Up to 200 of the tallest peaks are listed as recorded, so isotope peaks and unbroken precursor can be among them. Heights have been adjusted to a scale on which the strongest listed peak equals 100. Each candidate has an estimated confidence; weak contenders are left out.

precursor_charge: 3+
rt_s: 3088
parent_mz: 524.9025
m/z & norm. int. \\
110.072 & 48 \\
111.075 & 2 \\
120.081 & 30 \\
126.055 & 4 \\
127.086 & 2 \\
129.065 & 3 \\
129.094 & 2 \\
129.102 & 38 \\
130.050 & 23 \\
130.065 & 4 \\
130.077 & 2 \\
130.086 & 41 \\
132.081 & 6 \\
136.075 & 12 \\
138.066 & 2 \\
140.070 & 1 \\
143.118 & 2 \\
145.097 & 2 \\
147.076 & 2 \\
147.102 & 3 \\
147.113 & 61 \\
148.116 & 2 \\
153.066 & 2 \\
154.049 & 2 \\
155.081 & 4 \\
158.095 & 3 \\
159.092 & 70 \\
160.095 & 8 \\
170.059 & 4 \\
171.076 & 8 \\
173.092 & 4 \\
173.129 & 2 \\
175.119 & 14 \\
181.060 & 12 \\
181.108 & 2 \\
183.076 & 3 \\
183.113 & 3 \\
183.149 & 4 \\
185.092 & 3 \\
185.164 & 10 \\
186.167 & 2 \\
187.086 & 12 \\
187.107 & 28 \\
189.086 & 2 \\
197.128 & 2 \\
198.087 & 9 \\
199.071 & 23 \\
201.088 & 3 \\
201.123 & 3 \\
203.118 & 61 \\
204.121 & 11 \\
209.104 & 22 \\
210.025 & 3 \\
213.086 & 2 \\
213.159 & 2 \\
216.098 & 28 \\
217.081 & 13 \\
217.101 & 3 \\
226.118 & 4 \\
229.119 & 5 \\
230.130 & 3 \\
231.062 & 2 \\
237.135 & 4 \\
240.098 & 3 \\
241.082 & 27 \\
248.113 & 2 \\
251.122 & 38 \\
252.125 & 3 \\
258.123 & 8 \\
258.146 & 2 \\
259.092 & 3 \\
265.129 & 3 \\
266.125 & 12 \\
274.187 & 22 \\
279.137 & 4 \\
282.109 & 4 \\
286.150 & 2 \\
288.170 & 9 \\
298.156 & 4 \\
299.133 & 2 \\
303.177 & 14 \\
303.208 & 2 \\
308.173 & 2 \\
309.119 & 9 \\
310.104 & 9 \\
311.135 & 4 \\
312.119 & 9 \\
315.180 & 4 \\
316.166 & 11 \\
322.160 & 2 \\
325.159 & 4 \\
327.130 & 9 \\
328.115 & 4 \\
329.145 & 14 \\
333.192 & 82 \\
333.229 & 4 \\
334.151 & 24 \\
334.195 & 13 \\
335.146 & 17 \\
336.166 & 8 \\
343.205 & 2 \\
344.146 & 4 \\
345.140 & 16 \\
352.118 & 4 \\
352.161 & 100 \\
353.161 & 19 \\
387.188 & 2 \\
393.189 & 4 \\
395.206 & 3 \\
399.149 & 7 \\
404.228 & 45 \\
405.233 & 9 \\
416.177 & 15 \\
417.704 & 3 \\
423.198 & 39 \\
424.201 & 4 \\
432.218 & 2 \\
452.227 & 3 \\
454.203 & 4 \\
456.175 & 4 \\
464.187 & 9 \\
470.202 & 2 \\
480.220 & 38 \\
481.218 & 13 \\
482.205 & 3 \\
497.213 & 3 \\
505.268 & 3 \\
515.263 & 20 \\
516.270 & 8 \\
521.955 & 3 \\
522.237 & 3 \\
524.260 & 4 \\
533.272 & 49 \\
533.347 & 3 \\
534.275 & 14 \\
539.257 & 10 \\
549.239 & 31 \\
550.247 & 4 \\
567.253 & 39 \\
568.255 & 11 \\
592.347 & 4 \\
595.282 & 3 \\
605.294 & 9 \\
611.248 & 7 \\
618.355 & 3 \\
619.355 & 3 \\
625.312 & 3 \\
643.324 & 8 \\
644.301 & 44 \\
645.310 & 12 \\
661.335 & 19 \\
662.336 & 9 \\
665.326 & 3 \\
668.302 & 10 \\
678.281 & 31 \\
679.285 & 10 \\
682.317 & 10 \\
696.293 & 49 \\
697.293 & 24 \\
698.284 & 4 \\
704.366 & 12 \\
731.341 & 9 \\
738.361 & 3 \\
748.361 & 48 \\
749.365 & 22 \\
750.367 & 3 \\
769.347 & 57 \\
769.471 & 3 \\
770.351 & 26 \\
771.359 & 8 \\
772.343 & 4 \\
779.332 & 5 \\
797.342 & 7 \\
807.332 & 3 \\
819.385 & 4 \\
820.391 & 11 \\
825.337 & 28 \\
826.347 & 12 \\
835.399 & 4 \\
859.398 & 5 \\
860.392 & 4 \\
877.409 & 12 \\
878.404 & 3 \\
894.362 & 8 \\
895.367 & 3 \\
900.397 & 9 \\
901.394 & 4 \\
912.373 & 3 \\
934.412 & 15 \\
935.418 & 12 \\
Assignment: DVHAGSEESQEAWK - 0.99
Modified residues: none
Molecular formula: C66H97N19O26
Precursor error: +0.3 ppm
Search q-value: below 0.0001
Residues whose order the peaks leave open: D1-H3
Peaks accounted for:
- b3, 352.161
- y2, 333.192
- imm(W), 159.092
- y1, 147.113
- y4, 533.272
- b7, 696.293
- y6, 748.361
- imm(H), 110.072
- y3, 404.228
- y5-17, 644.301
- y1-17, 130.086
- b6, 567.253
- b4, 423.198
- y1-18, 129.102
- b5, 480.220
- b6-18, 549.239
- b7-18, 678.281
- b8, 825.337
- a2, 187.107
- internal-SQ, 216.098
- internal-EE-18, 241.082
- b7 isotope, 697.293
- b3-18, 334.151
- internal-SE-18, 199.071
- internal-HA, 209.104
- y6 isotope, 749.365
- y4-18, 515.263
- y5, 661.335
- b3 isotope, 353.161
- internal-ESQ, 345.140
- internal-SQEA, 416.177
- internal-QEA, 329.145
- y4 isotope, 534.275
- y2 isotope, 334.195
- internal-SE, 217.081
- internal-HAG, 266.125
- b8 isotope, 826.347
- y7, 877.409
- y5-17 isotope, 645.310
- y2-17, 316.166
- b6 isotope, 568.255
- b7-18 isotope, 679.285
- a7, 668.302
- a6, 539.257
- y3 isotope, 405.233
- y5 isotope, 662.336
- y6-17, 731.341
- internal-SQ-18, 198.087
- internal-ESQ-18, 327.130
- internal-AW, 258.123
- y5-18, 643.324
- b9-18, 894.362
- y4-18 isotope, 516.270
- imm(W) isotope, 160.095
- a8, 797.342
- y7-18, 859.398
- internal-EA-28, 173.092
- b4 isotope, 424.201
- b6-18 isotope, 550.247
- y2-18, 315.180
- internal-QEA-18, 311.135
- internal-VH, 237.135
- b9-18 isotope, 895.367
- internal-EA-18, 183.076
- y6 2nd isotope, 750.367
- internal-AG, 129.065
- internal-AW-28, 230.130
- b9, 912.373
- a4, 395.206
- internal-EA, 201.088
- b8-18, 807.332
- a5, 452.227
- internal-SQ isotope, 217.101
- internal-EE, 259.092
- y5-18^2, 322.160
- internal-VHA, 308.173
- y1 isotope, 148.116
- internal-HA-28, 181.108
- internal-SE-28, 189.086
- imm(H) isotope, 111.075

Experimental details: The sample derives from Glycine max. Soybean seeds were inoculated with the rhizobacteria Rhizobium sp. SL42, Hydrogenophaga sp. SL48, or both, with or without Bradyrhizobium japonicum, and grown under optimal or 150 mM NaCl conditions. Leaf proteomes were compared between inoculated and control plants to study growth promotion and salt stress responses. Recorded for this sample: material: leaf; setting: growth chamber, vermiculite; time: 28 days after planting. Protein digestion was performed with trypsin. Instrument of acquisition: Q Exactive HF.